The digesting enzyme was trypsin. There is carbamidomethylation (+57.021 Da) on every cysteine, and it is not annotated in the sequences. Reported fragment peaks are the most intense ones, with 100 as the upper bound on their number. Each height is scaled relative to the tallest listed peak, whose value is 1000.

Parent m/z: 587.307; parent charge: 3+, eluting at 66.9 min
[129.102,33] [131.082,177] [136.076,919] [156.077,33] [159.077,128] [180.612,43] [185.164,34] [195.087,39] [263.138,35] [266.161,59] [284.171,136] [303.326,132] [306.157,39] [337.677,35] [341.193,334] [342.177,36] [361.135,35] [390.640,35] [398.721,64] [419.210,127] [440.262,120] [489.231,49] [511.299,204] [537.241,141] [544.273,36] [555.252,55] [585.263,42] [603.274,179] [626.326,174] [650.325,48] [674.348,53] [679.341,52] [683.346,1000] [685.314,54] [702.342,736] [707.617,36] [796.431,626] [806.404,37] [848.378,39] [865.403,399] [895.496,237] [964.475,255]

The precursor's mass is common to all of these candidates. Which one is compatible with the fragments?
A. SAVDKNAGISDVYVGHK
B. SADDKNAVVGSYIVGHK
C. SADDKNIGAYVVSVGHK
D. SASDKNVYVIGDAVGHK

D, namely SASDKNVYVIGDAVGHK. Matched b and y ion counts: 4 for A, 4 for B, 4 for C and 17 for D.

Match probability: 0.99
Fragment matches: 129.10 = y1-H2O, 131.08 = a2, 136.08 = immonium Y, 159.08 = b2, 195.09 = internal GH, 263.14 = internal VY, 266.16 = y2-H2O, 284.17 = y2, 341.19 = y3, 342.18 = y7^2, 361.14 = b4, 398.72 = y8^2, 440.26 = y4, 489.23 = b5, 511.30 = y5, 585.26 = b6-H2O, 603.27 = b6, 626.33 = y6, 674.35 = a7, 683.35 = y7, 685.31 = b7-NH3, 702.34 = b7, 796.43 = y8, 848.38 = b8-NH3, 865.40 = b8, 895.50 = y9, 964.48 = b9